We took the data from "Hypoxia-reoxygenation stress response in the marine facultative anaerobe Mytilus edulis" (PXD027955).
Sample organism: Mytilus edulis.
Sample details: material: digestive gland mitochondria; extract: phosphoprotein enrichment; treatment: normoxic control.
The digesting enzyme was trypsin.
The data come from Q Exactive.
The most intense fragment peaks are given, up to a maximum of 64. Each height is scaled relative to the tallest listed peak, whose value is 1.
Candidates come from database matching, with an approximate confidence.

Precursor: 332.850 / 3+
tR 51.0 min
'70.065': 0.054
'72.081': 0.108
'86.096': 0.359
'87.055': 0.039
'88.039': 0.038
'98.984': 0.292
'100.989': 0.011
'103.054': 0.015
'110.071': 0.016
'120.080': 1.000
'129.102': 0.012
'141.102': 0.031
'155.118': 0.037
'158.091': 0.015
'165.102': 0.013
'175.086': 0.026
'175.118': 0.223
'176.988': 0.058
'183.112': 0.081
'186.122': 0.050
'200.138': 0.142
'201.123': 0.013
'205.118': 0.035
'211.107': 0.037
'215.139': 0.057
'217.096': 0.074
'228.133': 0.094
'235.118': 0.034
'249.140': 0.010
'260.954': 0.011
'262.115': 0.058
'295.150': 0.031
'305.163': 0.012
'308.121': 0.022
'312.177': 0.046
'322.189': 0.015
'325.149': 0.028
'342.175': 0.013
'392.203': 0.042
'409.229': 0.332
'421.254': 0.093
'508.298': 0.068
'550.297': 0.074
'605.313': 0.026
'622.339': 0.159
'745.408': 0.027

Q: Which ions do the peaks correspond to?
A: immonium P at 70.065 | immonium V at 72.081 | immonium L/I at 86.096 | immonium N at 87.055 | immonium H at 110.071 | immonium F at 120.080 | y1-NH3 at 158.091 | y1 at 175.118 | internal NI-CO at 200.138 | y3++ at 205.118 | internal NI at 228.133 | internal PH at 235.118 | b2 at 262.115 | y2-NH3 at 295.150 | y2 at 312.177 | internal NIN at 342.175 | y3-NH3 at 392.203 | y3 at 409.229 | y4 at 508.298 | y5-NH3 at 605.313 | y5 at 622.339

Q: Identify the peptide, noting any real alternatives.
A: FNINVPHR (firm, 99%)